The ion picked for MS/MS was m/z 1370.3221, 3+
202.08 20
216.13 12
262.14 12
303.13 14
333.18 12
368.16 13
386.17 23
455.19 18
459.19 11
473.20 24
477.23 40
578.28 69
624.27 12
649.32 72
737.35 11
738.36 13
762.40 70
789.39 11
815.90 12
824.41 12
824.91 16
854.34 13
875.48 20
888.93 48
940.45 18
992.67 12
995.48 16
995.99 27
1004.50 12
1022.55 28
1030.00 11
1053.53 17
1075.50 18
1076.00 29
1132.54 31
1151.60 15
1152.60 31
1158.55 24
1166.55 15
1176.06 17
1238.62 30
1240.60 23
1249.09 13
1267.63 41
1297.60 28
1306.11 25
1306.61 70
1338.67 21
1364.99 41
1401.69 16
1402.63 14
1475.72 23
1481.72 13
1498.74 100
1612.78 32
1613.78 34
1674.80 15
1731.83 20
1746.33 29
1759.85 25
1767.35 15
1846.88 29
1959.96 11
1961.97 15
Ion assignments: y2 at 262.14, y3 at 333.18, y5 at 477.23, y6 at 578.28, y7 at 649.32, y8 at 762.40, y9 at 875.48, y10 at 1022.55, y11 at 1151.60, y12 at 1238.62, y13 at 1401.69, y14 at 1498.74, y15 at 1612.78, y16 at 1759.85, y17 at 1846.88, y18 at 1959.96, b2 at 202.08, b3 at 303.13, b9 at 940.45, b10 at 1053.53, b11 at 1152.60, b12 at 1267.63, b13 at 1338.67, b14 at 1475.72, b14++ at 738.36, b16++ at 824.41, b17++ at 888.93, b19++ at 995.48, b20++ at 1075.50, b23++ at 1249.09, b24++ at 1306.11, y14-NH3 at 1481.72, y21-NH3++ at 1158.55, b4-H2O at 386.17, b5-H2O at 473.20, b22-H2O++ at 1166.55, b24-NH3++ at 1297.60, int SK at 216.13, int PYSEF at 624.27, int PYSEFI at 737.35, b16++ M+1 at 824.91, b19++ M+1 at 995.99, b20++ M+1 at 1076.00, b24++ M+1 at 1306.61, y15 M+1 at 1613.78
Matches:
- SNTTSKPSHLVDAHTAEVNC[Carbamidomethyl]LSFNPYSEFILATGSADK: very high, 99%
Mods: carbamidomethylation on C20
Chemical formula: C178H274N48O62S
Theoretical neutral mass: 4107.9484 Da
Error: -1.0 ppm
Share of listed intensity explained: 79%
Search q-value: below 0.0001
Protein: Histone-binding protein RBBP7 (RBBP7, Q16576)
Protein positions: 258-295
Neutral mass: 4107.944 Da
Order not fixed by the main ion series: S1-N2, T4-H9, T15-A16, V18-N19, G34-S35, D37-K38

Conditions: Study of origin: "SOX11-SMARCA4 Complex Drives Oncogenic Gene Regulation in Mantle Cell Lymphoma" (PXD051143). The material is from Homo sapiens. Sample conditions: strain: JVM2; material: nuclear protein extract; genotype: BioID2-SOX11 fusion; treatment: doxycycline 0.1 ug/mL and biotin 50 uM; time: 24 h; extract: streptavidin pull-down of biotinylated proteins. Cleavage enzyme: trypsin. Tandem mass spectra were obtained on Orbitrap Fusion Lumos by means of HCD fragmentation.